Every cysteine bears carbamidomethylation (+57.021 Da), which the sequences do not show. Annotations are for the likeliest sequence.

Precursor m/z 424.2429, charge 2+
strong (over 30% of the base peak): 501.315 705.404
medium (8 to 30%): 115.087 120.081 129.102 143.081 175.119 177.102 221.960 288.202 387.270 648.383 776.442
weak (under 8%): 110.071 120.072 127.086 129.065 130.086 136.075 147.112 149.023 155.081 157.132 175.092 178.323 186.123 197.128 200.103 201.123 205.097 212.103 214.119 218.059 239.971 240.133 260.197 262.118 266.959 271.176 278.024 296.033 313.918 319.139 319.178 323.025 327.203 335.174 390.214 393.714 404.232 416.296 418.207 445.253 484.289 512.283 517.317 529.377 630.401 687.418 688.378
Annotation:
a2: 115.087
immonium F: 120.081
internal AG: 129.065
b2: 143.081
y1: 175.119
internal GF-28: 177.102
internal NV-28: 186.123
b3: 200.103
internal GF: 205.097
internal NV: 214.119
internal FN: 262.118
y2-17: 271.176
y2: 288.202
internal GFN: 319.139
internal NVL: 327.203
y3: 387.270
internal GFNV: 418.207
y4-17: 484.289
y4: 501.315
y5: 648.383
y6-17: 688.378
y6: 705.404
y7: 776.442
Interpretation: AAGFNVLR
Posterior probability: 0.99
Modified residues: none; Theoretical neutral mass: 846.4712 Da; Precursor mass error: +0.1 ppm; Explained intensity: 79%; Protein: Heat shock 70 kDa protein 14 (HSPA14, Q0VDF9); Position in protein: 161-168; Species: Homo sapiens; Precursor neutral mass: 846.471 Da; Residues whose order the peaks leave open: none

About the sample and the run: The sample was taken from Homo sapiens. The sample: strain: HEK293T; material: cell lysate immunoprecipitate; genotype: Flag-DCLK1 overexpression; extract: co-immunoprecipitation. Digestion enzyme: trypsin. Instrument: Q Exactive Plus; fragmentation: HCD.